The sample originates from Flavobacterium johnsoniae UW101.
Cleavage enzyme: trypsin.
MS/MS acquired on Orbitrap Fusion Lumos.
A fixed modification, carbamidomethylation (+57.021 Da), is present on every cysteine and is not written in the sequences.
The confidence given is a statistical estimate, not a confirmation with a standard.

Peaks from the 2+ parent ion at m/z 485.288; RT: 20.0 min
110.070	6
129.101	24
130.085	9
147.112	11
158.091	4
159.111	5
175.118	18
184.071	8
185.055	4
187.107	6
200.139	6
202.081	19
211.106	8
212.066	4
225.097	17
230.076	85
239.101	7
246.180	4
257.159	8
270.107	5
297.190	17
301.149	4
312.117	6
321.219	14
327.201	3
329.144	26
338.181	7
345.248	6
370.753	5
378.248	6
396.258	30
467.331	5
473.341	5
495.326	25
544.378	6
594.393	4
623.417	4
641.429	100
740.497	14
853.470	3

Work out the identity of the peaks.
129.10 y1-H2O | 130.09 y1-NH3 | 147.11 y1 | 200.14 int AK | 202.08 a2 | 212.07 b2-H2O | 230.08 b2 | 246.18 y2 | 297.19 int PAK | 301.15 a3 | 312.12 b3-NH3 | 321.22 y6^2 | 329.14 b3 | 345.25 y3 | 370.75 y7^2 | 396.26 int VPAK | 473.34 y4 | 495.33 int PAKVV | 544.38 y5 | 641.43 y6 | 740.50 y7

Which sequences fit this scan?
NDVPAKVVK (high, 99%)

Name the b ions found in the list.
b2 and b3.

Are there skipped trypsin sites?
Total missed: 1 (after K6).

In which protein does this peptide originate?
Aminomethyltransferase (gcvT, A5FGS9), residues 346 to 354.